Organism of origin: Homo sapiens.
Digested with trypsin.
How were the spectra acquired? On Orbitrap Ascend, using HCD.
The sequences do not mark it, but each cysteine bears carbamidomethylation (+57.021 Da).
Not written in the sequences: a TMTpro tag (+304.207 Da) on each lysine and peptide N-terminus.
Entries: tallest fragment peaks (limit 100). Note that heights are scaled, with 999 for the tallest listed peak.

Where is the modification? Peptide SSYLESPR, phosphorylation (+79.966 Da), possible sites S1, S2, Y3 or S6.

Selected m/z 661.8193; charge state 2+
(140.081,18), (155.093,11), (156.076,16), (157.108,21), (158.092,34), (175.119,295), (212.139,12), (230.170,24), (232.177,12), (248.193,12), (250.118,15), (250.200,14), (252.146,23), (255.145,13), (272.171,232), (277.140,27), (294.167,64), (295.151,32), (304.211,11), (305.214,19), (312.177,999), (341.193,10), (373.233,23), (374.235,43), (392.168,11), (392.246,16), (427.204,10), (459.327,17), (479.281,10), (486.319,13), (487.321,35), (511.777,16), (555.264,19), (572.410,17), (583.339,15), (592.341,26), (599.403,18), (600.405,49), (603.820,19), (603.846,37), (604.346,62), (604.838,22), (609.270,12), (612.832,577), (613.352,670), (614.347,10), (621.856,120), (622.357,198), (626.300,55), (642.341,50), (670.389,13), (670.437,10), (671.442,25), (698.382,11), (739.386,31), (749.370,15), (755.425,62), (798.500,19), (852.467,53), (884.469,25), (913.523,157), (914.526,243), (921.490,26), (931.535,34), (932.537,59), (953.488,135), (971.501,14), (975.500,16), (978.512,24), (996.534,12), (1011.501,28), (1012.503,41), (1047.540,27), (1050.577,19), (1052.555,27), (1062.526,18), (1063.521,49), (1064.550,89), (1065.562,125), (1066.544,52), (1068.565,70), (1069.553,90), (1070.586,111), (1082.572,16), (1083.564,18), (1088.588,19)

Checked against b3 at 642.341, b4 at 755.425 and b5 at 884.469: S6 fits, no fit for Y3. It is S6, and not S2, that fits b3 at 642.341, b4 at 755.425 and b5 at 884.469. A fit to b3 at 642.341, b4 at 755.425 and b5 at 884.469 is obtained with S6 and not with S1. It is on S6, making the peptide SSYLES[+79.9663]PR.

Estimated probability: 99%
Annotation: 175.119 (y1) | 272.171 (y2) | 392.246 (b1) | 479.281 (b2) | 642.341 (b3) | 755.425 (b4) | 884.469 (b5) | 157.108 (y1-H2O) | 158.092 (y1-NH3) | 255.145 (y2-NH3) | 341.193 (y3-H3PO4) | 953.488 (b6-H3PO4) | 614.347 (a3) | 612.832 (precursor-H3PO4^2+) | 305.214 (cleaved tag)